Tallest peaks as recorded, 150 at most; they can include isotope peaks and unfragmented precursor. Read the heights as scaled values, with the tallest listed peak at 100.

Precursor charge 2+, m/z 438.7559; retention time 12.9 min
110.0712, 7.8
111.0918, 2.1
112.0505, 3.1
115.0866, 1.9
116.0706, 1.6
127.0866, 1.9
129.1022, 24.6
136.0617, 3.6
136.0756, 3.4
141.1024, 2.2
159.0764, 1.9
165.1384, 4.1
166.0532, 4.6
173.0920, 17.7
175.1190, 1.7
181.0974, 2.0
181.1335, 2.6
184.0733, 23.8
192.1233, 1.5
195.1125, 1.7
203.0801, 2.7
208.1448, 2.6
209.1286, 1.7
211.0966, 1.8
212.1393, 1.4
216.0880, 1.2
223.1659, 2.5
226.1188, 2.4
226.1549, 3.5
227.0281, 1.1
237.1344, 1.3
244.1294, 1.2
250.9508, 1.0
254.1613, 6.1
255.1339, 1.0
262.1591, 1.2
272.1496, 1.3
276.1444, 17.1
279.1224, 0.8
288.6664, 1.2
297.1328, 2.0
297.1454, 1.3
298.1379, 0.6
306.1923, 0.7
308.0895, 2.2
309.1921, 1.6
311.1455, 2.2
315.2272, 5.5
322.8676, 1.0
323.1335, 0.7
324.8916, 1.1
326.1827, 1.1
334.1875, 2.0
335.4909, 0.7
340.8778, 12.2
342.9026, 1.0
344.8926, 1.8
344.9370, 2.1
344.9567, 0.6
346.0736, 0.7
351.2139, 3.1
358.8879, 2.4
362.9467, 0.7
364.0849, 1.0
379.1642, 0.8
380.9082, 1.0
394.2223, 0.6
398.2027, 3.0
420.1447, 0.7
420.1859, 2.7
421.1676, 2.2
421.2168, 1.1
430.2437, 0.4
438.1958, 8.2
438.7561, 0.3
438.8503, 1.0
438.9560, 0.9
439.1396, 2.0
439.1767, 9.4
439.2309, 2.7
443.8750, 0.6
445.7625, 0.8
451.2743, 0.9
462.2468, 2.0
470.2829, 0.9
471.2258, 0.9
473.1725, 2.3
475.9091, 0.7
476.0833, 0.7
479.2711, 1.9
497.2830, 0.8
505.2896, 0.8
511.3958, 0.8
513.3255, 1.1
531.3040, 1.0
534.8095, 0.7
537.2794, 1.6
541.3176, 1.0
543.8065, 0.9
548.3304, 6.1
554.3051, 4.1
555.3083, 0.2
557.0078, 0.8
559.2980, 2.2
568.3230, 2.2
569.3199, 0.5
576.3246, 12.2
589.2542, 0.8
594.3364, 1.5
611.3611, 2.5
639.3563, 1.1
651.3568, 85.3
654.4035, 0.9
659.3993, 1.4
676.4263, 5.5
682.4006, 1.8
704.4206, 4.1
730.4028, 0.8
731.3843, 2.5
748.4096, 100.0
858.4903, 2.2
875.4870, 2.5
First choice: KPPRPGAPG
ID confidence: very strong
Modified residues: none; Molecular formula: C39H65N13O10; Monoisotopic mass: 875.4977 Da; Error: -0.6 ppm; Backbone bonds with an ion: 6 of 8; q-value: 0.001; Source protein: Focal adhesion kinase 1 (PTK2, Q05397); Taxon: Homo sapiens; Neutral mass: 875.497 Da
Fragment annotation:
* 173.0920 = y2+
* 195.1125 = internal PP
* 208.1448 = b2-H2O+
* 209.1286 = b2-NH3+
* 226.1188 = y3-H2O+
* 226.1549 = b2+
* 244.1294 = y3+
* 254.1613 = internal PR
* 326.1827 = y7++
* 351.2139 = internal PPR
* 398.2027 = y5+
* 430.2437 = precursor-NH3++
* 438.7561 = precursor++
* 479.2711 = internal PRPGA
* 505.2896 = internal PPRPG
* 537.2794 = y6-NH3+
* 554.3051 = y6+
* 555.3083 = y6+ isotope
* 576.3246 = internal PPRPGA
* 651.3568 = y7+
* 676.4263 = a7+
* 704.4206 = b7+
* 731.3843 = y8-NH3+
* 748.4096 = y8+

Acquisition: The analysed material came from Homo sapiens. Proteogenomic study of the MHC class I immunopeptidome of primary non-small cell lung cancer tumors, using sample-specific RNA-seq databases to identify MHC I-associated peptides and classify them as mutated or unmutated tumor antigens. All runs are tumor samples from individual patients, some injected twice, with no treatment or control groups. Experimental condition: material: lung tumor tissue; clinical group: non-small cell lung carcinoma; extract: MHC class I immunoprecipitation (W6/32), eluted peptides. The peptides were analyzed without enzymatic digestion. Measured on orbitrap.